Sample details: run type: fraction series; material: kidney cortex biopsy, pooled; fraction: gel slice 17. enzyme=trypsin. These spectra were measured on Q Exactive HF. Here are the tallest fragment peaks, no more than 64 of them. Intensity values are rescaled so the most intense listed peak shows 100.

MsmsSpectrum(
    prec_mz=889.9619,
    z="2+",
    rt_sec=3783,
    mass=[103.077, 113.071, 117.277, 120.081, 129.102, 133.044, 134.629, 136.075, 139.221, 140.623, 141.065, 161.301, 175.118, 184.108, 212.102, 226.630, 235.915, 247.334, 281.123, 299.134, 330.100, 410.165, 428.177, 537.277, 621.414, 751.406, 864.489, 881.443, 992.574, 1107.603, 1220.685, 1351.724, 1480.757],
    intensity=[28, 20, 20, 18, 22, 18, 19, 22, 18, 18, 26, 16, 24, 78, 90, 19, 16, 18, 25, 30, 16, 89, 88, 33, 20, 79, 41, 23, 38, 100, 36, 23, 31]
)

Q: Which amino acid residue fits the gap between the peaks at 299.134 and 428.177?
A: The gap is 129.043, which matches glutamate (E), residue mass 129.043.

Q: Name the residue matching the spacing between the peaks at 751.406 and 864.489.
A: The residue matching the gap of 113.083 is leucine or isoleucine (L/I), residue mass 113.084.

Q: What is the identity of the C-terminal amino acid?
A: R = arginine.

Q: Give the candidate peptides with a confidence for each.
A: (+26)-NASEMIDKLTLTFNR [probable]

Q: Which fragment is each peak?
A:
1107.603,y9
212.102,b2
410.165,b4-H2O
428.177,b4
751.406,y6
184.108,a2
864.489,y7
992.574,y8
1220.685,y10
537.277,y4
1480.757,y12
299.134,b3
141.065,b1
281.123,b3-H2O
175.118,y1
881.443,precursor-NH3++
1351.724,y11
113.071,a1
120.081,imm(F)

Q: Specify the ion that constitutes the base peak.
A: m/z 1107.603, ion y9, the last 9 residues (DKLTLTFNR), charge 1+.

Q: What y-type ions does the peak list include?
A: y1, y4, y6, y7, y8, y9, y10, y11 and y12.